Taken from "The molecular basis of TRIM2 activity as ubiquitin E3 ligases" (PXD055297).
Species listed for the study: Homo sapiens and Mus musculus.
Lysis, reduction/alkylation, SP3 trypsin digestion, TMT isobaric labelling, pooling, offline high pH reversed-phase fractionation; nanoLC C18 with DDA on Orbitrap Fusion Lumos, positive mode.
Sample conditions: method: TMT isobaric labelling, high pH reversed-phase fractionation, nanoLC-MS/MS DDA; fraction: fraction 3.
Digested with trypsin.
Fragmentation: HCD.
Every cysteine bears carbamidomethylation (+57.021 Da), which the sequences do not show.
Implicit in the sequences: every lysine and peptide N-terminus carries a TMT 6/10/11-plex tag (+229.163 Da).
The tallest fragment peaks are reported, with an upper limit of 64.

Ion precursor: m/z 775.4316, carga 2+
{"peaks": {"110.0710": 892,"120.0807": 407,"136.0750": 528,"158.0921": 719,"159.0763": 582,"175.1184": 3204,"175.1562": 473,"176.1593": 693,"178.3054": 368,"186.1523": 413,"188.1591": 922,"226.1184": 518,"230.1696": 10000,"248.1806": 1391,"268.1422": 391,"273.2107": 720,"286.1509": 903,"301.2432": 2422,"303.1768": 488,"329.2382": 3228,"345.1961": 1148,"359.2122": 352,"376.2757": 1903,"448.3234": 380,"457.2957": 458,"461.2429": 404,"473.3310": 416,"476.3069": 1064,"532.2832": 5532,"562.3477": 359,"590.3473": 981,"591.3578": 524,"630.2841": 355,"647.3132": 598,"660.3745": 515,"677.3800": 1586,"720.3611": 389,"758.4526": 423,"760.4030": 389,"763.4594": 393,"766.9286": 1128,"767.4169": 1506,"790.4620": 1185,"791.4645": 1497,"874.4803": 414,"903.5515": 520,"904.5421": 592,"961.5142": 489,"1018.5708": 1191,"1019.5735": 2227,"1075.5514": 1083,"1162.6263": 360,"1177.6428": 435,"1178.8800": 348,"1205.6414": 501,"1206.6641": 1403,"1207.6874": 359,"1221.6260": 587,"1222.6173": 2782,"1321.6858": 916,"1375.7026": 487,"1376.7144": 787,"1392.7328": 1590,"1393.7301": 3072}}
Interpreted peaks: 120.0807 immonium F, 158.0921 y1-NH3, 175.1184 y1, 230.1696 tag ion, 286.1509 y2-NH3, 301.2432 a1, 303.1768 y2, 329.2382 b1, 461.2429 y4, 476.3069 b2, 532.2832 y5, 562.3477 a3, 590.3473 b3, 630.2841 y6-NH3, 647.3132 y6, 677.3800 b4, 760.4030 y7, 766.9286 precursor-NH3++, 790.4620 b5, 903.5515 b6, 1018.5708 b7, 1221.6260 y11
Top hit: VFNSIIDASAQR
How sure: almost certain
Modified residues: only the fixed ones; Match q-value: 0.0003; Protein: Exportin-6 (Xpo6, Q924Z6); Species: Mus musculus; Neutral mass: 1548.849 Da